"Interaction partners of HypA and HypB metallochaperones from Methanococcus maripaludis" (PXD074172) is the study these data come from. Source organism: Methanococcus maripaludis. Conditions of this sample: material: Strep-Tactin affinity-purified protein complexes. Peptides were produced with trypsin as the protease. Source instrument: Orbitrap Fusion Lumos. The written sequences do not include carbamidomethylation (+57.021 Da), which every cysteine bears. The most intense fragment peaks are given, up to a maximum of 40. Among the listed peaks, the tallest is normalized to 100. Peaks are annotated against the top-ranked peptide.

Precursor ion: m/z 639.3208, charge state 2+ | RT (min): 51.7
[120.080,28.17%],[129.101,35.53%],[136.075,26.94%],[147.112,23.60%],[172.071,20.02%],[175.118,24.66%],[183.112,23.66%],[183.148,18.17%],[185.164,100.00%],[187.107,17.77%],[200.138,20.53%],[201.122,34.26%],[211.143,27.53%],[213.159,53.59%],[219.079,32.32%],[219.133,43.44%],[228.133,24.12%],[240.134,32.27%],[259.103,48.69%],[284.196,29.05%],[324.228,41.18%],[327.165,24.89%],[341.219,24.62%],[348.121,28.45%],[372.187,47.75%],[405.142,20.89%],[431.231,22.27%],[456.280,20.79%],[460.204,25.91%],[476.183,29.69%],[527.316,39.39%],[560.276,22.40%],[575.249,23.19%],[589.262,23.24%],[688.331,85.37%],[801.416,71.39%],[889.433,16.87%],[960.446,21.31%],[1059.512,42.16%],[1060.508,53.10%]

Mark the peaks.
219.133 (y2 +LS), 213.159 (b2 +IV), 284.196 (b3 +A), 431.231 (b4 +M(+15.99)), 560.276 (b5 +E), 688.331 (b6 +Q), 801.416 (b7 +I), 1059.512 (b10 +SGN), 201.122 (y2-H2O), 372.187 (y4-H2O), 460.204 (y5-NH3), 185.164 (a2), 172.071 (int(GN)), 200.138 (int(NL-CO)), 219.079 (int(AM(+15.99))), 228.133 (int(NL)), 259.103 (int(SGN)), 348.121 (int(AM(+15.99)E)), 405.142 (int(M(+15.99)EQ)), 476.183 (int(AM(+15.99)EQ)), 1060.508 (b10 13C)

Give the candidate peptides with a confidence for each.
IVAM(+15.99)EQISGNLS
Certainty: high

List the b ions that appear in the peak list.
b2, b3, b4, b5, b6, b7 and b10.

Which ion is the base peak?
For m/z 185.164, the assignment is a2: the first 2 residues (IV), charge 1+, minus CO.

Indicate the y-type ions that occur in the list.
y2.

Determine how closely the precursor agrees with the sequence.
m/z calculated: 639.3239. Resulting error: -4.9 ppm.